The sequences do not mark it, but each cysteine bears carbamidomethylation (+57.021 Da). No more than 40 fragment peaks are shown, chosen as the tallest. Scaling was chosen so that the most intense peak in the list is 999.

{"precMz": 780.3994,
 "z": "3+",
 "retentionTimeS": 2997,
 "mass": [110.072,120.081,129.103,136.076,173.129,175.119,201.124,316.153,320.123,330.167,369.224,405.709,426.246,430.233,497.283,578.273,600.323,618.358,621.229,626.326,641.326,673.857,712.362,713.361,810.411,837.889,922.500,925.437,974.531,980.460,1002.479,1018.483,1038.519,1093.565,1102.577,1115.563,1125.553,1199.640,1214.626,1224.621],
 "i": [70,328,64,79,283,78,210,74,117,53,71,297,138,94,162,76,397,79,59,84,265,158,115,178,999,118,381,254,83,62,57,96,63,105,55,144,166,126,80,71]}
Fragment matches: {"175.12": "y1 +R", "369.22": "y3 +PP", "426.25": "y4 +G", "497.28": "y5 +A", "626.33": "y6 +E", "713.36": "y7 +S", "810.41": "y8 +P", "405.71": "y8 2+", "925.44": "y9 +D", "1038.52": "y10 +L", "1125.55": "y11 +S", "1224.62": "y12 +V", "201.12": "b2 +SL", "330.17": "b3 +E", "1002.48": "b9", "1115.56": "b10 +I", "1214.63": "b11 +V", "173.13": "a2", "316.15": "int(SVE)"}
ID: SLEN[Deamidated]SVENKIVSLDPSEAGPPR
Assignment confidence: low
Other possibilities: SLENSVEN[Deamidated]KIVSLDPSEAGPPR (low)
Too few site-determining ions to place the modification firmly.
Source protein: Signaling lymphocytic activation molecule (SLAMF1, Q13291)
Precursor neutral mass: 2338.176 Da

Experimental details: The sample under study is from Homo sapiens. Enzymatic digestion was performed using trypsin. Spectra were acquired by HCD fragmentation.